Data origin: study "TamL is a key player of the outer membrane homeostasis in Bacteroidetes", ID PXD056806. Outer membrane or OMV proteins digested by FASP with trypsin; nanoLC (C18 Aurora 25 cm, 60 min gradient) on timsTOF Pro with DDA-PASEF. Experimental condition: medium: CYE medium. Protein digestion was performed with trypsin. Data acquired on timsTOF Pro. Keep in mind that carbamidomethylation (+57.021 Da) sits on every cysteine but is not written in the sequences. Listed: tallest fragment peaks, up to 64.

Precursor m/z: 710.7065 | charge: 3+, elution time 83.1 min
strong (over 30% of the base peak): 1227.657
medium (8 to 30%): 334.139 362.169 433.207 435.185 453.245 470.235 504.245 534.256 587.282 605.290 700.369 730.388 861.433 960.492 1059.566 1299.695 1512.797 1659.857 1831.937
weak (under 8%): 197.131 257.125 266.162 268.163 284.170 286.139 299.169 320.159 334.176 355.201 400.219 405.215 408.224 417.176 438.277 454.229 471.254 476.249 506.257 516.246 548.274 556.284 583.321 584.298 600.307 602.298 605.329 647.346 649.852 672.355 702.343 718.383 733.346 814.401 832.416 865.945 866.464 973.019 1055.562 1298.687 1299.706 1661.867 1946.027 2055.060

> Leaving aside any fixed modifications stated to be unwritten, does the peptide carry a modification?
No modifications to list.

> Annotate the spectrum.
y2 +HK 284.17
y4 +GE 470.24
y5 +L 583.32
y6 +F 730.39
y7 +M 861.43
y8 +V 960.49
y9 +V 1059.57
y11 +PA 1227.66
y12 +A 1298.69
y12++ 649.85
y14 +DV 1512.80
y15 +F 1659.86
y16++ +A 865.95
y17 +T 1831.94
y18++ +I 973.02
b3 +GQI 299.17
b4 +T 400.22
b5 +A 471.25
b7 +FD 733.35
b8 +V 832.42
y2-H2O 266.16
y11-H2O++ 605.33
y19-H2O 2055.06
b5-H2O 453.25
b5-NH3 454.23
b6-H2O 600.31
b8-H2O 814.40
internal VAP 268.16
internal DVA 286.14
internal TAF 320.16
internal AFD 334.14
internal FDV 362.17
internal AFDV 433.21
internal TAFD 435.19

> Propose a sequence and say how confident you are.
GQITAFDVAPAVVMFLGEHK
Confidence: very strong, 99%